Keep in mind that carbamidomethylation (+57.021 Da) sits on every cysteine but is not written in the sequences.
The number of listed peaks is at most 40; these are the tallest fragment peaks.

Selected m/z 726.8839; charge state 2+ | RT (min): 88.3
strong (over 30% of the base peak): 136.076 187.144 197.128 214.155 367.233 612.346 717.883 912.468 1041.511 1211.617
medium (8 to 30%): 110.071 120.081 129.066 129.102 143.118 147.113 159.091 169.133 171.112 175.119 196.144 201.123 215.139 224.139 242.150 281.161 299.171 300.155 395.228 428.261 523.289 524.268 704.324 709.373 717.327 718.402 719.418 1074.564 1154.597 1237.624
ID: QIGIEWNPSPVGR
Conf.: 0.99
Modified residues: none
Bonds covered: 7 of 12
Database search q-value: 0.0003
Peptide ends: one end was not made by the enzyme
Residues whose order the peaks leave open: Q1-I2, W6-N7, P8-S9, P10-G12
Annotated peaks: 143.118 = int. IG-CO, 159.091 = W immonium, 169.133 = int. PV-CO, 171.112 = int. IG, 175.119 = y1, 197.128 = int. PV, 214.155 = a2, 224.139 = b2-H2O, 242.150 = b2, 281.161 = b3-H2O, 299.171 = b3, 300.155 = int. GIE, 395.228 = b4-NH3, 428.261 = y4, 523.289 = b5-H2O, 524.268 = b5-NH3, 612.346 = y6, 709.373 = b6-H2O, 717.883 = precursor-H2O²⁺, 912.468 = y8, 1041.511 = y9, 1154.597 = y10, 1211.617 = y11

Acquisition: The sample analysed here came from Bos taurus. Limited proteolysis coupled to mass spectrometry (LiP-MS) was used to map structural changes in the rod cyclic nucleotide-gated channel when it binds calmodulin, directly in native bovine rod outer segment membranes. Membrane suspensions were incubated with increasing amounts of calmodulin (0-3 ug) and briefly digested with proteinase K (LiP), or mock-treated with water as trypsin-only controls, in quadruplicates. Recorded for this sample: material: rod outer segment membranes. The protease used was trypsin. Fragmentation was carried out by HCD, with Orbitrap Exploris 480 as the instrument.